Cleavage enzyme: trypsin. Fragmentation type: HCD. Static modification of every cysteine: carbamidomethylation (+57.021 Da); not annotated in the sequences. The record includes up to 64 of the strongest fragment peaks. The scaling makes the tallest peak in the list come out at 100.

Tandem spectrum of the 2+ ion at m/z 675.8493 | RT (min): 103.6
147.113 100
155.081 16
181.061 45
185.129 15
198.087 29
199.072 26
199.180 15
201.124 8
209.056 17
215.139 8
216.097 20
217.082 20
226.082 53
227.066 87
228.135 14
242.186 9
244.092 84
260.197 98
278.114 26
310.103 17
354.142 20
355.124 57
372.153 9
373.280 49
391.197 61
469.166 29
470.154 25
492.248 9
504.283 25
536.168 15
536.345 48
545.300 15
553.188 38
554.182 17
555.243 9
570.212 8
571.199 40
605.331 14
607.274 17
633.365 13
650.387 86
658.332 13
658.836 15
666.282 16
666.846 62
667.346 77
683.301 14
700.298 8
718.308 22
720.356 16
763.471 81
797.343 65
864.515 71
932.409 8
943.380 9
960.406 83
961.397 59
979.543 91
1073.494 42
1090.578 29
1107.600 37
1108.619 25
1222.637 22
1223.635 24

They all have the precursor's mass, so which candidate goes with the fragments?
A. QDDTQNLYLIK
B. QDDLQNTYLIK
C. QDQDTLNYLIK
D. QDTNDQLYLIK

Candidate C: QDQDTLNYLIK. b and y ions matched in the spectrum: 8 for A, 7 for B, 12 for C and 7 for D.

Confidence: very strong
Peak annotations: y1 (147.11), int(DT-H2O) (199.07), int(TL) (215.14), a2 (216.10), int(DT) (217.08), b2-H2O (226.08), b2-NH3 (227.07), int(LN) (228.14), y2-H2O (242.19), b2 (244.09), y2 (260.20), int(NY) (278.11), b3-H2O (354.14), b3-NH3 (355.12), b3 (372.15), y3 (373.28), int(LNY) (391.20), b4-H2O (469.17), b4-NH3 (470.15), int(TLNY) (492.25), int(LNYL) (504.28), y4 (536.35), y9-H2O²⁺ (545.30), b5-H2O (570.21), b5-NH3 (571.20), y5-NH3 (633.37), y5 (650.39), p-H2O²⁺ (666.85), p-H2O²⁺ 13C (667.35), b6-H2O (683.30), y6 (763.47), b7-H2O (797.34), y7 (864.52), b8-H2O (960.41), b8-NH3 (961.40), y8 (979.54), b9-H2O (1073.49), y9-NH3 (1090.58), y9 (1107.60), y10 (1222.64), y10 13C (1223.64)